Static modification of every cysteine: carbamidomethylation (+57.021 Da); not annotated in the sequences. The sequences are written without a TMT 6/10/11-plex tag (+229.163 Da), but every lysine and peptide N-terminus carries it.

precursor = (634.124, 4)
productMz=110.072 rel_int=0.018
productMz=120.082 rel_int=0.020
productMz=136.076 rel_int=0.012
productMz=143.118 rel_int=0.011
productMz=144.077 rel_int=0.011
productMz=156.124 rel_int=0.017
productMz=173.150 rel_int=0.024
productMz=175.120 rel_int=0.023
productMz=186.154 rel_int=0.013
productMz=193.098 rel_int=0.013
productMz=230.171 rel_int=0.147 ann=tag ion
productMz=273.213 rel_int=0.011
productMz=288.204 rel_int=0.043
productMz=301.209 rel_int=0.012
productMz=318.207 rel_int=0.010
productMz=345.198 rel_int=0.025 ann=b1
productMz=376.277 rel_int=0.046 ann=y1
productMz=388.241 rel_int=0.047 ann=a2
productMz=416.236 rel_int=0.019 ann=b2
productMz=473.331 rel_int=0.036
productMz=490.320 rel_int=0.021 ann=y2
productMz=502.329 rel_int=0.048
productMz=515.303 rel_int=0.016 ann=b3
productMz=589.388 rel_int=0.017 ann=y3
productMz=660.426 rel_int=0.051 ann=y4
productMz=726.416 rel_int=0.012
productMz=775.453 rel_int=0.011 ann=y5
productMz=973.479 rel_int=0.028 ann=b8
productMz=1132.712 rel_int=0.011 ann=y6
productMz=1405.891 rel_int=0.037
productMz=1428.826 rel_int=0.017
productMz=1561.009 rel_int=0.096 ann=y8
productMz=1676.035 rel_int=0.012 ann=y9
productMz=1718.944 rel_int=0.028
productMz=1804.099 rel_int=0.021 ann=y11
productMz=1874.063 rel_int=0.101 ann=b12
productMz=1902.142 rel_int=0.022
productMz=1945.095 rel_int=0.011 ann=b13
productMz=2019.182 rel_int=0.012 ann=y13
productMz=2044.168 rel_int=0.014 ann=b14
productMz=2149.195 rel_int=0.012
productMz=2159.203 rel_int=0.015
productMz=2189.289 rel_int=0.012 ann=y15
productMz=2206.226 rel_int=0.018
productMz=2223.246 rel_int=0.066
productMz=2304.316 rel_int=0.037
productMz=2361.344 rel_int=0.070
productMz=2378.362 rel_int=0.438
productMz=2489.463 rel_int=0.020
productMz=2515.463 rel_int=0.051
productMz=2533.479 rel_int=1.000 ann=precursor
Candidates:
  DAVNTGADKAKDAVNK [confident, 99%]
PTMs: only the fixed ones
Molecular formula: C98[13C]16H193N25[15N]4O34
Theoretical neutral mass: 2532.4683 Da
Matched intensity: 60%
Cleavages seen: 12 of 15
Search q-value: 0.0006
Taxon: Cupriavidus necator
Precursor neutral mass: 2532.467 Da
Residues whose order the peaks leave open: N4-T5, G6-A7, K9-A10

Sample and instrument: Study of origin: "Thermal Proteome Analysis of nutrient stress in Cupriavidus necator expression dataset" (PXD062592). Organism(s): Cupriavidus necator H16. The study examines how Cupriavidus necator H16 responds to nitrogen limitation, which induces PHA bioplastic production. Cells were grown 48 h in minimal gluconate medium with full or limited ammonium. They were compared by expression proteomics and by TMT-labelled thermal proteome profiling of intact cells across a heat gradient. Conditions of this sample: strain: H16; material: cells. The peptides result from digestion with trypsin. The data come from Q Exactive. Note that fragments of known charge are reported as if singly charged.